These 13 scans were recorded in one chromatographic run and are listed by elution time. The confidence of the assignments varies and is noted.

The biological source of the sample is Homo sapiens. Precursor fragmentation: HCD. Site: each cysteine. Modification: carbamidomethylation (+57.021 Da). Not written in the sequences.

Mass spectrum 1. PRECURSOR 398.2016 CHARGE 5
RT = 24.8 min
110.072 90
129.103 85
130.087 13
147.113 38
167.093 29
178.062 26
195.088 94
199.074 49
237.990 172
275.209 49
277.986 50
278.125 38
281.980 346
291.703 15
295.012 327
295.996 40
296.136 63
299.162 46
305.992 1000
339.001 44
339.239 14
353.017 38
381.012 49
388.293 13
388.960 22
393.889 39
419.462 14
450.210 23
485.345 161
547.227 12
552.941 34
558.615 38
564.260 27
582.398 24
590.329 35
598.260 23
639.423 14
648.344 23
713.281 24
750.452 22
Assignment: TGHPGNQDSSHTQGPPLKK via the M+1 peak - 85%; alternatively something else - 15%
Modifications: none | Backbone bonds with an ion: 10 of 18
Identified fragments:
mz,ion
485.345,y4
110.072,Imm-H
129.103,y1-H2O
296.136,b3
275.209,y2
393.889,y11+++
278.125,b3-H2O
147.113,y1
590.329,y11++
564.260,b6
582.398,y5
450.210,b5
750.452,y7-NH3
291.703,y5++
639.423,y6
339.239,PLK internal
130.087,y1-NH3
388.293,y3
547.227,b6-NH3

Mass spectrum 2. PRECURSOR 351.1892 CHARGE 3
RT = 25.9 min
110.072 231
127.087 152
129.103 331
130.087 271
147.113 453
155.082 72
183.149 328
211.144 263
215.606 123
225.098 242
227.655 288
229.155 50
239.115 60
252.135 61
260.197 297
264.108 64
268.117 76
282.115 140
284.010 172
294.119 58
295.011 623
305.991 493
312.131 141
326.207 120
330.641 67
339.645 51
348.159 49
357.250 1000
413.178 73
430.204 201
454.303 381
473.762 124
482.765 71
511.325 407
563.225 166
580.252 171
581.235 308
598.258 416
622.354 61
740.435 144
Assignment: SSHTQGPPLK - 99%
Modifications: none | Backbone bonds with an ion: 8 of 9
Identified fragments:
mz,ion
357.250,y3
147.113,y1
598.258,b6
511.325,y5
454.303,y4
129.103,y1-H2O
183.149,PL-CO internal
581.235,b6-NH3
260.197,y2
227.655,y4++
130.087,y1-NH3
211.144,PL internal
225.098,SH internal
110.072,Imm-H
580.252,b6-H2O
127.087,GP-CO internal
740.435,y7
312.131,b3
473.762,y9-H2O++
413.178,b4
155.082,GP internal
482.765,y9++
622.354,y6-NH3
252.135,GPP internal
239.115,HT internal
294.119,b3-H2O
339.645,b7-NH3++
348.159,b7++

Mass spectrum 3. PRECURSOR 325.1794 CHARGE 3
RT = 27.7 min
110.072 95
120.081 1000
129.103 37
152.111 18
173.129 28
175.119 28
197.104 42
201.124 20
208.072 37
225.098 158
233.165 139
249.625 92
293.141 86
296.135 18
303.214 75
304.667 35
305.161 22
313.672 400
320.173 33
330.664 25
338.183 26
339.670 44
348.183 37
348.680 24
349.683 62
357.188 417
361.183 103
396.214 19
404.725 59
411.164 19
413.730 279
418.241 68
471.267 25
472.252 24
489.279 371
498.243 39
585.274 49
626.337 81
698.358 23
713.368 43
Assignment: FLSHADRK - 99%
Modifications: none | Backbone bonds with an ion: 6 of 7
Identified fragments:
mz,ion
120.081,Imm-F
357.188,y6++
313.672,y5++
489.279,y4
413.730,y7++
225.098,SH internal
233.165,a2
110.072,Imm-H
626.337,y5
303.214,y2
418.241,y3
404.725,y7-H2O++
713.368,y6
197.104,SH-CO internal
129.103,y1-H2O
348.183,y6-H2O++
304.667,y5-H2O++
320.173,LSH-H2O internal
173.129,LS-CO internal
338.183,LSH internal
471.267,y4-H2O
472.252,y4-NH3
305.161,y5-NH3++
201.124,LS internal
411.164,SHAD internal
296.135,SHA internal
152.111,y2++

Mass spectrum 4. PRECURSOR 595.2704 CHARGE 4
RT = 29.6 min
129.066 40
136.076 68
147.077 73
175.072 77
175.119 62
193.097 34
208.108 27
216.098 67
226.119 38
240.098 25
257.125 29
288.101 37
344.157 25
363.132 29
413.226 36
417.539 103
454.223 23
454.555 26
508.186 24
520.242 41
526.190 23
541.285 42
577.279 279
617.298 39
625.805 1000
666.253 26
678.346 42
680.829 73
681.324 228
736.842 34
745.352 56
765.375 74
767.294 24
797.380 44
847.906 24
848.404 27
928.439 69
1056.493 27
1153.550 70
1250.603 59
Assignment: SSMGYSATSQQPPQYSHQTHR - 99%
Modifications: none | Backbone bonds with an ion: 13 of 20
Identified fragments:
mz,ion
625.805,y10++
577.279,y9++
681.324,y11-NH3++
417.539,y10+++
175.072,b2
765.375,y6
680.829,y11-H2O++
147.077,a2
1153.550,y9
928.439,y7
136.076,Imm-Y
216.098,SQ internal
175.119,y1
1250.603,y10
745.352,y12-NH3++
797.380,y13++
541.285,y4
678.346,y5
520.242,y8-NH3++
617.298,y10-NH3++
226.119,QP internal
288.101,b3-H2O
413.226,y3
363.132,b4
257.125,QQ internal
848.404,y14++ isotope
1056.493,y8
666.253,b7-H2O
344.157,SQQ internal
508.186,b5-H2O
847.906,y14++

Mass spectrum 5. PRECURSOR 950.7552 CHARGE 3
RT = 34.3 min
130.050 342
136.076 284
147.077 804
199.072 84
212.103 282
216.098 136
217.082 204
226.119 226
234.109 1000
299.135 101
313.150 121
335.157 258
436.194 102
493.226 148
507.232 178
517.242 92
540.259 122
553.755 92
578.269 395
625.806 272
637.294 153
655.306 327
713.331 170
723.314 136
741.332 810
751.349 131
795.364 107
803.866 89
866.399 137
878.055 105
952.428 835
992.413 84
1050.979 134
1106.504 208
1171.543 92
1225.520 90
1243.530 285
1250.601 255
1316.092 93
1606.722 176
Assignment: SNPHAAYPNPGPSTSQPQSSMGYSATSQ via the M+1 peak - 90%
Modifications: none | Backbone bonds with an ion: 12 of 27
Identified fragments:
mz,ion
234.109,y2
952.428,b9
741.332,b7
147.077,y1
578.269,b6
130.050,y1-NH3
1243.530,y12
136.076,Imm-Y
212.103,NP internal
335.157,y3
226.119,QP internal
1106.504,b11
217.082,y2-NH3
507.232,b5
1606.722,b16
493.226,y5
216.098,y2-H2O
723.314,b7-H2O
540.259,PHAAY internal
313.150,SQP internal
436.194,b4
299.135,b3
553.755,b11++
1225.520,y12-H2O
803.866,b16++

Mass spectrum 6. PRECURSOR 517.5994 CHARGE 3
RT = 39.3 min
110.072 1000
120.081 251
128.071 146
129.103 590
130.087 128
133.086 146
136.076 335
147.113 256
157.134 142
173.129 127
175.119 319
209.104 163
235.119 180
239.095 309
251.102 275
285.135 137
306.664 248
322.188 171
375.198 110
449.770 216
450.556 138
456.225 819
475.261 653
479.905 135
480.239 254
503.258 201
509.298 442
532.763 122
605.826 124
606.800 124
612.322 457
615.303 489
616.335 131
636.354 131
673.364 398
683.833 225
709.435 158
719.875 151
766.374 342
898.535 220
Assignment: IAHFQDNLHSVNR - 90%
Modifications: none | Backbone bonds with an ion: 6 of 12
Identified fragments:
mz,ion
110.072,Imm-H
456.225,y11+++
475.261,y4
615.303,y10++
612.322,y5
175.119,y1
120.081,Imm-F
306.664,y5++
683.833,y11++
322.188,b3
157.134,a2
479.905,y12+++
532.763,y9-H2O++

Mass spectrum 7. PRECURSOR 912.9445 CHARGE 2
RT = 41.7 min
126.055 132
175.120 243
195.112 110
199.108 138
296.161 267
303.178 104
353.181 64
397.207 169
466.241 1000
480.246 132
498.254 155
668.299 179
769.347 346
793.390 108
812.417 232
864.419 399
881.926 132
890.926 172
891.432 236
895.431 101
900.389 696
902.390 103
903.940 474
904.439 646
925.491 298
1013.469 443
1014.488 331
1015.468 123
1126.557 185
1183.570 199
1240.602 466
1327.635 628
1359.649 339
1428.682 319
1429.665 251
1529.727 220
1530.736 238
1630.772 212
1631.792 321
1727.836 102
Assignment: PPTTTSGGLIMTSDYQR - 99%
Modifications: none | Backbone bonds with an ion: 15 of 16
Identified fragments:
mz,ion
466.241,y3
900.389,y7
904.439,precursor-NH3++
1327.635,y12
903.940,precursor-H2O++
1240.602,y11
1013.469,y8
864.419,y16++
769.347,y6
1359.649,b14
1428.682,y13
925.491,b10
296.161,b3
175.120,y1
1530.736,y14 isotope
812.417,b9
1529.727,y14
1630.772,y15
1183.570,y10
1126.557,y9
668.299,y5
397.207,b4
498.254,b5
199.108,PT internal
480.246,b5-H2O
195.112,b2
303.178,y2
1727.836,y16

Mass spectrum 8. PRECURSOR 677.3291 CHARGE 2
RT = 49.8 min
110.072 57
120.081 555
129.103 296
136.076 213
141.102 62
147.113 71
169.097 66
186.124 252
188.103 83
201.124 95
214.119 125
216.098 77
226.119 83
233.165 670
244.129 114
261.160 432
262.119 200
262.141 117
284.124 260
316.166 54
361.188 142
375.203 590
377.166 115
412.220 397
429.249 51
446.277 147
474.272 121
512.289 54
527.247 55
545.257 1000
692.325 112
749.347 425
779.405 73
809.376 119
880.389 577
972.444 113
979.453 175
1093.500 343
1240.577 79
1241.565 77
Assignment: IFNVMGFPADKD - 99%
Modifications: none | Backbone bonds with an ion: 9 of 11
Identified fragments:
mz,ion
545.257,y5
233.165,a2
375.203,b3
880.389,y8
120.081,Imm-F
261.160,b2
749.347,y7
412.220,PADK internal
1093.500,y10
284.124,PAD internal
186.124,NV-CO internal
262.119,FN internal
979.453,y9
446.277,a4
361.188,FNV internal
214.119,NV internal
474.272,b4
262.141,y2
377.166,y3
244.129,y2-H2O
692.325,y6
1240.577,y11
169.097,PA internal
141.102,PA-CO internal
527.247,y5-H2O
316.166,FPA internal

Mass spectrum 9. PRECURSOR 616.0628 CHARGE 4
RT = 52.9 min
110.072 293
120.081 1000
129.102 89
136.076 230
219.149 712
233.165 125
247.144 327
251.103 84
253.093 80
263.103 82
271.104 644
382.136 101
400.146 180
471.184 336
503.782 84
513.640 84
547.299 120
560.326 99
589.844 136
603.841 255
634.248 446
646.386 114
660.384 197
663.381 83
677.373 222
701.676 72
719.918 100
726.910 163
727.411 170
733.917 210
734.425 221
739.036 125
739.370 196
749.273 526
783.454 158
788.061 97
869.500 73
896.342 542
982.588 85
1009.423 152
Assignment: VFLSHADRKVWLLFDYAEHD - 90%
Modifications: none | Backbone bonds with an ion: 9 of 19
Identified fragments:
mz,ion
120.081,Imm-F
219.149,a2
271.104,y2
896.342,y7
749.273,y6
634.248,y5
471.184,y4
247.144,b2
110.072,Imm-H
136.076,Imm-Y
739.370,y18+++ isotope
400.146,y3
727.411,b12++ isotope
726.910,b12++
783.454,b13++
1009.423,y8
739.036,y18+++
382.136,y3-H2O
560.326,WLLF internal
788.061,y19+++
263.103,FD internal
253.093,y2-H2O

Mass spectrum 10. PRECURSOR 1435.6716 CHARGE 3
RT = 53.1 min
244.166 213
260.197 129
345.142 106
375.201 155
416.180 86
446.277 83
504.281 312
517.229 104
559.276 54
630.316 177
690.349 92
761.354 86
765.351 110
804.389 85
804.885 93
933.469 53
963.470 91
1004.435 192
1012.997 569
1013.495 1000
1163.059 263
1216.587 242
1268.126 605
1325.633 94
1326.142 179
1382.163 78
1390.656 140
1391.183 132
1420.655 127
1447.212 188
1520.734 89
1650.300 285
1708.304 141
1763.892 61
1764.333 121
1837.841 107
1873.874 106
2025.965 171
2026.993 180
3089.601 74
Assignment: ITSEQAMQDPYFLEDPLPTSDVFAGCQIPYPKREFLT via the M+1 peak - 80%; alternatively ITSEQAMQ(+0.98)DPYFLEDPLPTSDVFAGCQIPYPKREFLT - 5%
Identified fragments (top candidate):
mz,ion
1004.435,b9
1447.212,y25++
1326.142,y23++
630.316,b6
1708.304,y29++
1390.656,y24++
1837.841,y31++
1520.734,y26++
761.354,b7
1382.163,y24-NH3++
559.276,b5

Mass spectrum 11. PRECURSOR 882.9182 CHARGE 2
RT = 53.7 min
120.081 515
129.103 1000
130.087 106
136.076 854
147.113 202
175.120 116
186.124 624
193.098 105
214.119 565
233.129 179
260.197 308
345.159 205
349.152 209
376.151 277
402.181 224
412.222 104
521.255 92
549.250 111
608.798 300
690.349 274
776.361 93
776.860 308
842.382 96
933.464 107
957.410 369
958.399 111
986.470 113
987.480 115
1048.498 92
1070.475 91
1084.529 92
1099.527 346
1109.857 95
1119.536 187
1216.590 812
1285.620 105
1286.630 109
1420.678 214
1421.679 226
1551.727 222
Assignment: NVMGFPADKDWEDIK - 99%
Modifications: none | Backbone bonds with an ion: 10 of 14
Identified fragments:
mz,ion
129.103,y1-H2O
1216.590,y10
186.124,a2
214.119,b2
120.081,Imm-F
260.197,y2
608.798,y10++
690.349,y5
1421.679,y12 isotope
402.181,b4
1551.727,y13
1420.678,y12
345.159,b3
147.113,y1
1119.536,y9
549.250,b5
933.464,y7
130.087,y1-NH3
412.222,PADK internal
776.361,y13++
521.255,a5
1048.498,y8

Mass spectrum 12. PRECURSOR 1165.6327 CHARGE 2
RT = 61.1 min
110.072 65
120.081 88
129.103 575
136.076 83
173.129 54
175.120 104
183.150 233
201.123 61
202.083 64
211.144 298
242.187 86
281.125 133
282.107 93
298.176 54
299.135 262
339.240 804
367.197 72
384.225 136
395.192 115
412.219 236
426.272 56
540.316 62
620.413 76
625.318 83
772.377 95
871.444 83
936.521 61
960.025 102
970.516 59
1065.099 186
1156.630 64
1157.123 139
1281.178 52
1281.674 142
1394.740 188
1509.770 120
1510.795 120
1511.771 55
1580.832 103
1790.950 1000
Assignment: NSPLKPLADLDPVVVTFWYR - 99%
Modifications: none | Backbone bonds with an ion: 12 of 19
Identified fragments:
mz,ion
1790.950,y15
339.240,PLK internal
211.144,PL internal
299.135,b3
412.219,b4
183.150,PL-CO internal
1394.740,y11
1065.099,y18++
1281.674,y10
1157.123,precursor-NH3++
384.225,a4
281.125,b3-H2O
1509.770,y12
395.192,b4-NH3
175.120,y1
1580.832,y13
960.025,y16++
772.377,y5
282.107,b3-NH3
120.081,Imm-F
242.187,LK internal
136.076,Imm-Y
625.318,PLADLD internal
871.444,y6
620.413,PLKPLA internal
1156.630,precursor-H2O++
202.083,b2
540.316,b5
936.521,b9
201.123,VT internal
970.516,y7
426.272,SPLK internal
298.176,SPL internal
173.129,VT-CO internal

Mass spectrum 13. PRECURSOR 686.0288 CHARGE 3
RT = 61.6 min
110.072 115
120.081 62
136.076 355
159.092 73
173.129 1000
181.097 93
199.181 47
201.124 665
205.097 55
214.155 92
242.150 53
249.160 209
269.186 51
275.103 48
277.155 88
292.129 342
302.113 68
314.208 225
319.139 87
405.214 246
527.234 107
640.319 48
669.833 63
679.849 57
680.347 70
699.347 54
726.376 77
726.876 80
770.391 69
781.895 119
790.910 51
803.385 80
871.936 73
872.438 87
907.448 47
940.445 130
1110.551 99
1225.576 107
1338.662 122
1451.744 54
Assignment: SLLYQILDGIHYLHANW - 99%
Modifications: none | Backbone bonds with an ion: 12 of 16
Identified fragments:
mz,ion
173.129,a2
201.124,b2
136.076,Imm-Y
292.129,YQ internal
405.214,LYQ internal
314.208,b3
249.160,LY-CO internal
940.445,y7
1338.662,y11
781.895,y13-NH3++
110.072,Imm-H
527.234,y4
1225.576,y10
1110.551,y9
214.155,QI-CO internal
277.155,LY internal
319.139,y2
872.438,y14++ isotope
803.385,y6
726.876,y12++ isotope
726.376,y12++
159.092,Imm-W
871.936,y14++
680.347,precursor-NH3+++
302.113,y2-NH3
669.833,y11++
205.097,y1
1451.744,y12
242.150,QI internal
640.319,y5